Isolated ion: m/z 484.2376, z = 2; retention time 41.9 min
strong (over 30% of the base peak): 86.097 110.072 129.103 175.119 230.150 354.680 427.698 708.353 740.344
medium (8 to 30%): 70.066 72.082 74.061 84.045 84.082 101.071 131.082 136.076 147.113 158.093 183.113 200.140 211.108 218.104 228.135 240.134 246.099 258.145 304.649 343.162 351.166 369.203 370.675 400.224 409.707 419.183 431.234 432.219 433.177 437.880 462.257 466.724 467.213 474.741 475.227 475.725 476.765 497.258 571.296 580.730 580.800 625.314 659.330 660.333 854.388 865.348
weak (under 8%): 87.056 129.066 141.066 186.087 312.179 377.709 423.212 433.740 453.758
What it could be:
* LNDQQGHR: 99%
Molecular formula: C38H62N16O14
Precursor error: -2.6 ppm
Residues the ladder does not order: none
Fragment ions: 84.045 (imm. Q-NH3); 86.097 (imm. L/I); 87.056 (imm. N); 101.071 (imm. Q); 110.072 (imm. H); 158.093 (y1-NH3); 175.119 (y1); 186.087 (QG internal); 200.140 (a2); 211.108 (b2-NH3); 228.135 (b2); 304.649 (y5-NH3 2+); 312.179 (y2); 343.162 (b3); 369.203 (y3); 370.675 (y6 2+); 419.183 (y7-NH3 2+); 427.698 (y7 2+); 475.725 (prec-NH3 2+); 497.258 (y4); 625.314 (y5); 740.344 (y6); 854.388 (y7)

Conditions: Sample conditions: organism: Synechococcus; treatment: cyanophage infection. For digestion, trypsin was used. Mass spectrometer Q Exactive, fragmentation HCD.